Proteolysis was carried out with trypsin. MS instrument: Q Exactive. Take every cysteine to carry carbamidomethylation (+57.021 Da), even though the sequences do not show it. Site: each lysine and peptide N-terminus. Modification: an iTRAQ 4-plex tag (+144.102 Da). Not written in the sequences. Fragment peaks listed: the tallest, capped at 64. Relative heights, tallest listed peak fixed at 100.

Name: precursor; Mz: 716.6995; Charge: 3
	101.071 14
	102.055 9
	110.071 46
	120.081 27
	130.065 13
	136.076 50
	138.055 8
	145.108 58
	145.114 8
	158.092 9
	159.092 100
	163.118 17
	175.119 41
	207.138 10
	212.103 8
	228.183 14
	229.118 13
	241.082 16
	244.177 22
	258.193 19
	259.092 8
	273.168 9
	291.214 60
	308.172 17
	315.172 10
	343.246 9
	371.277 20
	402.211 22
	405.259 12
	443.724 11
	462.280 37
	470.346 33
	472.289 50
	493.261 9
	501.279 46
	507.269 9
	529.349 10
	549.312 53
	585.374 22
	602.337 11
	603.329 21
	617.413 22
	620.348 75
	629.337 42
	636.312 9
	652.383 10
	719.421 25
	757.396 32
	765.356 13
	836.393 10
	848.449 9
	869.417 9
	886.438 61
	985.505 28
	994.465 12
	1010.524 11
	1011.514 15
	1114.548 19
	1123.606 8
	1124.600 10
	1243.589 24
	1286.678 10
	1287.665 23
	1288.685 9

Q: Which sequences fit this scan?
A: QEVQQEVEEWVASGNK
Match confidence: confident
Other candidates: -

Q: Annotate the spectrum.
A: 291.214 [y_1]; 405.259 [y_2]; 462.280 [y_3]; 549.312 [y_4]; 620.348 [y_5]; 719.421 [y_6]; 273.168 [b_1]; 402.211 [b_2]; 501.279 [b_3]; 629.337 [b_4]; 757.396 [b_5]; 886.438 [b_6]; 985.505 [b_7]; 1114.548 [b_8]; 1243.589 [b_9]; 602.337 [y_5-H2O]; 869.417 [b_6-NH3]; 229.118 [int EV]; 241.082 [int EE-H2O]; 259.092 [int EE]; 101.071 [immonium Q]; 102.055 [immonium E]; 159.092 [immonium W]; 145.108 [whole tag]

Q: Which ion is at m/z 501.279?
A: Peak m/z 501.279 -> b_3: the first 3 residues (QEV), charge 1+.

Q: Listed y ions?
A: y1, y2, y3, y4, y5 and y6.